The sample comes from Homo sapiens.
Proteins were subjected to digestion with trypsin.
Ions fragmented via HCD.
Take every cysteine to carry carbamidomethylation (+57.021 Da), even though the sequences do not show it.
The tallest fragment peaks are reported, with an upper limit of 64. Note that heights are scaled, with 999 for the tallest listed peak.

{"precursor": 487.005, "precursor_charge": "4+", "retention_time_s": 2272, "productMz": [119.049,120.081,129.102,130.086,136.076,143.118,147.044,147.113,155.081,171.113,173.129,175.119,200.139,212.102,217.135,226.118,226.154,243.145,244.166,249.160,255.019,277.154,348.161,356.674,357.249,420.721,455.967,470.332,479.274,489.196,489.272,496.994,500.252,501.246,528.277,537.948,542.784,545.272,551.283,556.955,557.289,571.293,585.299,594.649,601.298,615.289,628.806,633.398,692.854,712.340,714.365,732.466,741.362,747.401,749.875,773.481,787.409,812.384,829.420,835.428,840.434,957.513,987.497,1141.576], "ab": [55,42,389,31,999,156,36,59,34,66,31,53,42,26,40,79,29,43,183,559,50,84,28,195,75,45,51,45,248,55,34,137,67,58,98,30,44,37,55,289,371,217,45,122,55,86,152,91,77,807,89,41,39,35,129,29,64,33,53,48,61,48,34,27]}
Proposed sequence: YLGLNKN(+0.98)GPFKPNYYR - very strong, 99%
Modifications: deamidation on N7
Elemental formula: C92H133N23O24
Calculated mass: 1943.9894 Da
Intensity explained: 68%
Cleavages seen: 14 of 15
Neutral mass: 1943.991 Da
Order not fixed by the main ion series: none
Fragment annotation: imm. F (120.081), imm. Y (136.076), LG-CO internal (143.118), GP internal (155.081), LG internal (171.113), y1 (175.119), PN internal (212.102), KP internal (226.154), NK internal (243.145), a2 (249.160), b2 (277.154), y5-NH3^2 (348.161), y5^2 (356.674), y6^2 (420.721), y12^3 (500.252), y3 (501.246), y13^3 (537.948), y8^2 (542.784), y14^3 (556.955), y14^3 iso1 (557.289), y9^2 (571.293), y15^3 (594.649), y4 (615.289), y10^2 (628.806), y11^2 (692.854), y5 (712.340), b13-NH3^2 (714.365), y12-NH3^2 (741.362), y12^2 (749.875), y6 (840.434), y7 (987.497), y9 (1141.576)